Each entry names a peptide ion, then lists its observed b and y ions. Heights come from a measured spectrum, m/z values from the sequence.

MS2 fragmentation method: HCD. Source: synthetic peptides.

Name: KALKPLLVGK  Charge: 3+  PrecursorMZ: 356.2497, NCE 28
147.113 [366] = y1
200.139 [39] = b2
204.134 [946] = y2
269.689 [40] = b5²⁺
303.203 [690] = y3
313.223 [205] = b3
313.715 [341] = y6²⁺
326.231 [38] = b6²⁺
377.763 [216] = y7²⁺
416.287 [612] = y4
434.305 [67] = y8²⁺
441.318 [134] = b4
469.823 [395] = y9²⁺
529.371 [259] = y5
626.424 [999] = y6
754.519 [256] = y7
764.539 [76] = b7

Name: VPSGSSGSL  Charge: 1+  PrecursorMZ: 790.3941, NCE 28
197.128 [139] = b2
219.134 [22] = y2
276.155 [20] = y3
284.160 [55] = b3
341.182 [82] = b4
363.187 [40] = y4
428.214 [215] = b5
450.219 [38] = y5
507.241 [107] = y6
515.246 [134] = b6
572.267 [159] = b7
594.273 [92] = y7
659.299 [246] = b8
691.326 [999] = y8

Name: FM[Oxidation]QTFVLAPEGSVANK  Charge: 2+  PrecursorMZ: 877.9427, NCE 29
147.113 [20] = y1
261.156 [71] = y2
295.111 [269] = b2
332.193 [112] = y3
423.170 [176] = b3
431.261 [71] = y4
518.293 [37] = y5
524.217 [143] = b4
575.315 [141] = y6
671.286 [67] = b5
704.357 [26] = y7
770.354 [62] = b6
801.410 [999] = y8
804.409 [4] = y15²⁺
872.447 [607] = y9
883.438 [28] = b7
954.475 [30] = b8
985.531 [504] = y10
1084.600 [290] = y11
1231.668 [205] = y12
1332.716 [115] = y13
1460.774 [76] = y14